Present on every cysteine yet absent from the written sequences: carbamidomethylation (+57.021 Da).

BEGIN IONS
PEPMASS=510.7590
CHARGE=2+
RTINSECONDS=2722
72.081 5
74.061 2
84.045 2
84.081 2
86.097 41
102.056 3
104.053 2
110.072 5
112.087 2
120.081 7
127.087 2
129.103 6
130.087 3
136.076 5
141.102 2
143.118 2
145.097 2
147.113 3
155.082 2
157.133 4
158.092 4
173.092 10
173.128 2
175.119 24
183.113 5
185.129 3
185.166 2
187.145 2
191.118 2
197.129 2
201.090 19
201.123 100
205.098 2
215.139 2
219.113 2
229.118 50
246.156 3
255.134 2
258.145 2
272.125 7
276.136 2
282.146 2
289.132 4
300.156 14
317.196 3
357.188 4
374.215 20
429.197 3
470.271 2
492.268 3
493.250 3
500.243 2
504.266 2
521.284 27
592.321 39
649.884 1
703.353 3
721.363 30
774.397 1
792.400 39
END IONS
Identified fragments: y1 = 175.119; y2 = 246.156; y3 = 317.196; y4 = 374.215; y5 = 521.284; y6 = 592.321; y7 = 721.363; y8 = 792.400; b2 = 229.118; b3 = 300.156; b4 = 429.197; y1-NH3 = 158.092; y4-NH3 = 357.188; y7-H2O = 703.353; y8-H2O = 774.397; b3-H2O = 282.146; a2 = 201.123; internal-LA-CO = 157.133; internal-LA = 185.129; internal-AF-CO = 191.118; internal-FG = 205.098; internal-AF = 219.113; internal-AEA = 272.125; internal-AFG = 276.136; E-H2O immonium = 84.045; L/I immonium = 86.097; E immonium = 102.056; R-NH3 immonium = 112.087; F immonium = 120.081
Putative peptide: DLAEAFGAAR
Confidence in the match: 0.99
Mods: none
Theoretical neutral mass: 1019.5036 Da
Bonds covered: 8 of 9
Protein: Peptidase (FRAAL6598, Q0RBG5)
Position in protein: 177-186
Order not shown by the fragments: D1-L2

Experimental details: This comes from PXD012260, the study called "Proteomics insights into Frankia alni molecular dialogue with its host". The sample material stems from Frankia alni ACN14a. Conditions of this sample: strain: ACN14a. The protein sample was treated with trypsin for digestion. Spectrometer: Q Exactive.